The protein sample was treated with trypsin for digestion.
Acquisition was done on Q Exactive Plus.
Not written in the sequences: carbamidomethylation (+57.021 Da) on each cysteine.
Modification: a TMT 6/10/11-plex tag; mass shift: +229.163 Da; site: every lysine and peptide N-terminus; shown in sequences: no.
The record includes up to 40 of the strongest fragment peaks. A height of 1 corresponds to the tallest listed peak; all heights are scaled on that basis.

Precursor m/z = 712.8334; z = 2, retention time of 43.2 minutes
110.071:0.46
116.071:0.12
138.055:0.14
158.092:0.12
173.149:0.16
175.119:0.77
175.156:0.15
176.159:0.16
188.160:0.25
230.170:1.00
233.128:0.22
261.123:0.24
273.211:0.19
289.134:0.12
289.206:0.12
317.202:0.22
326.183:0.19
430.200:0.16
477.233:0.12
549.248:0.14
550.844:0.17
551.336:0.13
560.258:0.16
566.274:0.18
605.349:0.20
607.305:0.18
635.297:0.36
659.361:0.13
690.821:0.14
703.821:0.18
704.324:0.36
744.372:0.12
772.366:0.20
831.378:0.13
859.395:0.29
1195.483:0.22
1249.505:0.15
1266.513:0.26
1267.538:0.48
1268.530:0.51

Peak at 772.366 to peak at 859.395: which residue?
Subtraction gives 87.029, which matches the residue mass of serine (S) (87.032).

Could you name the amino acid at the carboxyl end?
R (arginine).

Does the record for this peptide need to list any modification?
No.

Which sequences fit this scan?
SCGTHSPYMR
Match confidence: very high, 99%
Other contenders: nothing close

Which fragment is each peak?
110.071 imm. H | 158.092 y1-NH3 | 175.119 y1 | 230.170 cleaved tag | 233.128 int. PY-CO | 261.123 int. PY | 289.134 y2-NH3 | 289.206 a1 | 317.202 b1 | 430.200 b6++ | 477.233 b2 | 549.248 y4-NH3 | 560.258 b8++ | 566.274 y4 | 607.305 a4 | 635.297 b4 | 704.324 p-NH3++ | 772.366 b5 | 859.395 b6

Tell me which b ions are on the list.
b1, b2, b4, b5, b6 and b8.

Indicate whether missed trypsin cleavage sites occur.
Zero.

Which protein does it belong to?
Autotaxin (ENPP2, A0A8C0YTW1), residues 289 to 298.

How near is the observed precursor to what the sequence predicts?
The expected m/z is 712.8342, making the error -1.2 ppm.